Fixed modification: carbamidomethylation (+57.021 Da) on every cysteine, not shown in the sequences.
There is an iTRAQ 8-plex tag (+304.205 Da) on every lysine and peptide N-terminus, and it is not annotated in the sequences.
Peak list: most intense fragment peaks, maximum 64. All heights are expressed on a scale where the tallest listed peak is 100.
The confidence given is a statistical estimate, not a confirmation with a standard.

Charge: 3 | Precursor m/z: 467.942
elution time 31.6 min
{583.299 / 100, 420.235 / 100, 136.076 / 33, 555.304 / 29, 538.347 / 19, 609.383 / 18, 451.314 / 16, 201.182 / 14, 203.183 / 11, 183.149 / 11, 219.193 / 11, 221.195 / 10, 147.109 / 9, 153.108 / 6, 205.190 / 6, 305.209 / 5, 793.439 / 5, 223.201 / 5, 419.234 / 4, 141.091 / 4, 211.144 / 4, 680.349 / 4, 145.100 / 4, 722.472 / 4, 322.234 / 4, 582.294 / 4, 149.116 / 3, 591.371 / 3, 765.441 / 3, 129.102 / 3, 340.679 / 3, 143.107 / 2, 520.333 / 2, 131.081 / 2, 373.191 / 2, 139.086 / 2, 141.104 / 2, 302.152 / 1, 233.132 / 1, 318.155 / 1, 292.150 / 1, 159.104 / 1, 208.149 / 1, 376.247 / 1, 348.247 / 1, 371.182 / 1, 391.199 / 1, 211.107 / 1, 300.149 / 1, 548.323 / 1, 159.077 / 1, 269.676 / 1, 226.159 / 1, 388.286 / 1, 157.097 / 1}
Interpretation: DYPLASK (0.99)
Formula: C50[13C]14H104N14[15N]2O18
Calculated mass: 1400.8125 Da
Backbone bonds with an ion: 6 of 6
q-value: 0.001
Precursor neutral mass: 1400.804 Da
Stretches of unproven order: none
Fragment assignments: 131.08 = int. AS-CO | 136.08 = immonium Y | 159.08 = int. AS | 183.15 = int. PL-CO | 211.14 = int. PL | 226.16 = y1^2+ | 269.68 = y2^2+ | 305.21 = intact tag | 420.24 = b1 | 451.31 = y1 | 520.33 = y2-H2O | 538.35 = y2 | 555.30 = a2 | 583.30 = b2 | 591.37 = y3-H2O | 609.38 = y3 | 680.35 = b3 | 722.47 = y4 | 765.44 = a4 | 793.44 = b4

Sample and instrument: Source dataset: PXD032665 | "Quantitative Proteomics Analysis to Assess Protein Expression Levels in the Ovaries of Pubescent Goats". The biological source of the sample is Capra hircus. Recorded for this sample: strain: Anhui white goat; material: ovary; itraq mix: prepubertal and pubertal ovaries. The protein sample was treated with trypsin for digestion. The data come from Q Exactive HF.